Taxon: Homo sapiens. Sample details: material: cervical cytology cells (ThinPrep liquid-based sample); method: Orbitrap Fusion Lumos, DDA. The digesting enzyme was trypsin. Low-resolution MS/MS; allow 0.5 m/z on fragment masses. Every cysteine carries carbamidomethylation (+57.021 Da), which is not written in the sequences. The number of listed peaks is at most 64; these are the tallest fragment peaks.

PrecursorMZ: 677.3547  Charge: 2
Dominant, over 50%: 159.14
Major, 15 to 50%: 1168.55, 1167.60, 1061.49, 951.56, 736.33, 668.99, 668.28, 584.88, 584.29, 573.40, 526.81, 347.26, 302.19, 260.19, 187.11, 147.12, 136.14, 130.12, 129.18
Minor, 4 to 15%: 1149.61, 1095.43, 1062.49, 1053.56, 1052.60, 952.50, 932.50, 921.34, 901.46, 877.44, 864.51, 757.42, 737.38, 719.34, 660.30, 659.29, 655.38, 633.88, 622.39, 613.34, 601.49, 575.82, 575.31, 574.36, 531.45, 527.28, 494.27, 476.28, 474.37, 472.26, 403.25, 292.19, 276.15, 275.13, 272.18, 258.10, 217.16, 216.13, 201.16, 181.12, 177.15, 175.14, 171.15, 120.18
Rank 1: SVDTSKNQFSLK
Confidence in the match: 99%
Modifications: none | Bond coverage: 11 of 11 | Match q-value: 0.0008 | Termini: one end was not made by the enzyme
Fragment ions: 159.14: a2 | 129.18: y1-H2O | 187.11: b2 | 584.29: y10²⁺ | 1167.60: y10 | 147.12: y1 | 951.56: y8 | 526.81: y9²⁺ | 1168.55: y10 isotope | 736.33: y6 | 302.19: b3 | 260.19: y2 | 347.26: y3 | 668.28: precursor-H2O²⁺ | 864.51: y7 | 1052.60: y9 | 952.50: y8 isotope | 120.18: immonium F | 403.25: b4 | 633.88: y11²⁺ | 1053.56: y9 isotope | 737.38: y6 isotope | 1149.61: y10-H2O | 476.28: y4-H2O or y8²⁺ | 494.27: y4 | 472.26: b5-H2O | 719.34: y6-NH3 | 622.39: y5